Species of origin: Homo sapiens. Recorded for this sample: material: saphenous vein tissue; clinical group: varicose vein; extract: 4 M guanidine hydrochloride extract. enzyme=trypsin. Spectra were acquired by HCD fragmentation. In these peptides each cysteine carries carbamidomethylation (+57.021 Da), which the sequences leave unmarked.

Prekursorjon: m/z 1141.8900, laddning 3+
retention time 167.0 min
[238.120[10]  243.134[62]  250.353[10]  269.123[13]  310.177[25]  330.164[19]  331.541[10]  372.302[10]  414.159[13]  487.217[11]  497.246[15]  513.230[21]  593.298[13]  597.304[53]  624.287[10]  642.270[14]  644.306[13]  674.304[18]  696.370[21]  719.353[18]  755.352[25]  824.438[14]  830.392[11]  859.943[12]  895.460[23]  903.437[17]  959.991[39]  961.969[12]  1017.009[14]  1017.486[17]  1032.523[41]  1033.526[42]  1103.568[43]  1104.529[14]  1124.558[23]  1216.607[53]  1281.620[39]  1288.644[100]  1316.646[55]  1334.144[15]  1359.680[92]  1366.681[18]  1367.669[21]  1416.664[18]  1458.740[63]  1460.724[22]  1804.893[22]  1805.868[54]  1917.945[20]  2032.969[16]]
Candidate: IESSSSTVAEGQTLDLSCVVAGQAHAQVTWYK with an M+1 precursor
Est. probability: 90%
Elemental formula: C147H232N40O52S
Calculated monoisotopic mass: 3421.6460 Da
Backbone bonds with an ion: 17 of 31
From protein: Basement membrane-specific heparan sulfate proteoglycan core protein (HSPG2, P98160)
Location: 2249-2280
Species: Homo sapiens
Measured neutral mass: 3422.648 Da (M+1 peak)
Order not shown by the fragments: I1-E2, S4-V8, A9-E10, G11-L14, S17-V19, G22-Q23, T29-W30, Y31-K32
Peak labels:
- b2, 243.134
- y2, 310.177
- b3, 330.164
- y4, 597.304
- b7-H2O, 674.304
- y5, 696.370
- y6, 824.438
- y7, 895.460
- y18 2+, 1017.009
- y8, 1032.523
- y8 M+1, 1033.526
- y9, 1103.568
- y22 2+, 1216.607
- y11, 1288.644
- y24 2+, 1316.646
- y12, 1359.680
- y13, 1458.740
- y16, 1804.893
- y17, 1917.945
- y18, 2032.969